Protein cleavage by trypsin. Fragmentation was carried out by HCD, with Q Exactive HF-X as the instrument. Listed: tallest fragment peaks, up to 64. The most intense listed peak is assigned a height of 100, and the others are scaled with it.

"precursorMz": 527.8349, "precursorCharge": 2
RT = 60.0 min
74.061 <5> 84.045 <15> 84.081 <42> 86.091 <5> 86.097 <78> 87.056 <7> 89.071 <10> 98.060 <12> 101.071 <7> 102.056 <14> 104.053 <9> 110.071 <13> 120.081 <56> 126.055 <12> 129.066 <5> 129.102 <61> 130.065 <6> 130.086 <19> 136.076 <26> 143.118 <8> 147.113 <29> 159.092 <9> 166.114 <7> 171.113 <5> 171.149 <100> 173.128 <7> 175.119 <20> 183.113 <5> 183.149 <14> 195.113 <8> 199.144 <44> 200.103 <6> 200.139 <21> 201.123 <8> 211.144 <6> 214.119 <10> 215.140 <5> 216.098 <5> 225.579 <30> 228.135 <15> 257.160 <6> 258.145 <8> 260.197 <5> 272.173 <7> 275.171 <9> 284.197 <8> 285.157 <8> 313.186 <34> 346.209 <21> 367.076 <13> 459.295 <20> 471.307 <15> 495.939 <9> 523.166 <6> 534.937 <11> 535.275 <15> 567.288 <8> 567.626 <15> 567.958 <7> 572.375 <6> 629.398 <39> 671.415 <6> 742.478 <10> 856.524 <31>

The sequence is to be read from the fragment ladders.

The precursor sits at m/z 527.8349 with charge 2+, so the neutral mass is 1053.655 Da.

y ladder, starting at 19.018 for water plus a proton, read from the C-terminus:
y1 147.113: +128.095 = K
y2 275.171: +128.058 = Q
y3 346.209: +71.038 = A
y4 459.295: +113.086 = L/I
y5 572.375: +113.080 = L/I
y6 629.398: +57.023 = G
y7 742.478: +113.080 = L/I
y8 856.524: +114.046 = N
The last y ion falls 198.14 short of MH+, which corresponds to possibly V + V

The b-ion series, read from the N-terminus, with a start of 1.007 (one proton):
b2 199.144: +198.137 = possibly V + V
b3 313.186: +114.042 = N

The steps fix (198.137 Da)NLGLLAQK, where a mass stands for residues that they leave open. I and L are not distinguished.

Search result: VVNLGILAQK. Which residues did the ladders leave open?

198.137: VV, 198.137 by calculation
Its calculated mass is 1053.655 Da, and the precursor gives 1053.655.

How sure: 99%
Ions assigned: a2 171.149 | immonium L/I 86.097 | y1-H2O 129.102 | b2 199.144 | immonium K-NH3 84.081 | y6 629.398 | b3 313.186 | y8 856.524 | y1 147.113 | int. NL-CO 200.139 | y3 346.209 | y4 459.295 | y1-NH3 130.086 | int. NL 228.135 | immonium Q-NH3 84.045 | y7 742.478 | int. VN 214.119 | y2 275.171 | int. LG-CO 143.118 | int. NLG 285.157 | y2-NH3 258.145 | int. LGI 284.197 | immonium Q 101.071 | immonium N 87.056 | int. AQ 200.103 | y2-H2O 257.160 | y5 572.375 | int. LG 171.113